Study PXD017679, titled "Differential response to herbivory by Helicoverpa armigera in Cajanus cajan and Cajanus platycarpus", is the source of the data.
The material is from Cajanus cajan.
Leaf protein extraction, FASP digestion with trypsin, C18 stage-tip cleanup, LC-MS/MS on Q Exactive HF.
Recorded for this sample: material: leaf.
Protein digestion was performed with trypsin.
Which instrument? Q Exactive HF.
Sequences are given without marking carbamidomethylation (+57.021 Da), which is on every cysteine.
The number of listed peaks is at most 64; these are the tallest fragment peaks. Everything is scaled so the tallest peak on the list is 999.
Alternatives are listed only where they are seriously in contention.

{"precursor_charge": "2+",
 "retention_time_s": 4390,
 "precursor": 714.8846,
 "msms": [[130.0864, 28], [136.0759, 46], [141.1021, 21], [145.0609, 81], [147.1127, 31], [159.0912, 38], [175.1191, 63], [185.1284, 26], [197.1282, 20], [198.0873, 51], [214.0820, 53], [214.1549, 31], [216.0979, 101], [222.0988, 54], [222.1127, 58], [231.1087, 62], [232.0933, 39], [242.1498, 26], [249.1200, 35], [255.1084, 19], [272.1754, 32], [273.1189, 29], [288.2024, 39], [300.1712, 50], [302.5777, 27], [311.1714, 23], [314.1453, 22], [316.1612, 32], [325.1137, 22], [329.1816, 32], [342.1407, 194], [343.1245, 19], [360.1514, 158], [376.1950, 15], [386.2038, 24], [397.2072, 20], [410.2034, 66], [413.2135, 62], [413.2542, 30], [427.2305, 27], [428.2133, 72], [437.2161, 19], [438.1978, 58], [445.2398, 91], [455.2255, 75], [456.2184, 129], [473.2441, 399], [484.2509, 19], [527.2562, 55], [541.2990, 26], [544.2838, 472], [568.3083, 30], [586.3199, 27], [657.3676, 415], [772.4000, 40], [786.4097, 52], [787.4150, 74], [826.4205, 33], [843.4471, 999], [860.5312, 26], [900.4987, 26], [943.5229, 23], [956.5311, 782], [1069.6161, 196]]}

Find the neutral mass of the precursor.
Computed: 1427.755 Da. Method: (m/z − 1.00728) × 2.

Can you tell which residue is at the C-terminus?
R, that is, arginine.

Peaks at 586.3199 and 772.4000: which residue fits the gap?
Gap 186.0801: tryptophan (W), residue mass 186.0793.

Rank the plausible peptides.
SGSQIIWIAPSGGR (99%)

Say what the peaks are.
[(145.0609, "b2+"), (159.0912, "imm W"), (175.1191, "y1+"), (185.1284, "internal IA"), (198.0873, "internal SQ-H2O"), (214.0820, "b3-H2O+"), (214.1549, "internal QI-CO"), (216.0979, "internal SQ"), (232.0933, "b3+"), (242.1498, "internal QI"), (255.1084, "internal GSQ-H2O"), (272.1754, "internal IW-CO"), (273.1189, "internal GSQ"), (300.1712, "internal IW"), (311.1714, "internal SQI-H2O"), (329.1816, "internal SQI"), (342.1407, "b4-H2O+"), (343.1245, "b4-NH3+"), (360.1514, "b4+"), (376.1950, "y4+"), (386.2038, "internal GSQI"), (413.2542, "internal IIW"), (455.2255, "b5-H2O+"), (456.2184, "y5-NH3+"), (527.2562, "y6-NH3+"), (544.2838, "y6+"), (568.3083, "b6-H2O+"), (586.3199, "b6+"), (657.3676, "y7+"), (772.4000, "b7+"), (826.4205, "y8-NH3+"), (843.4471, "y8+"), (1069.6161, "y10+")]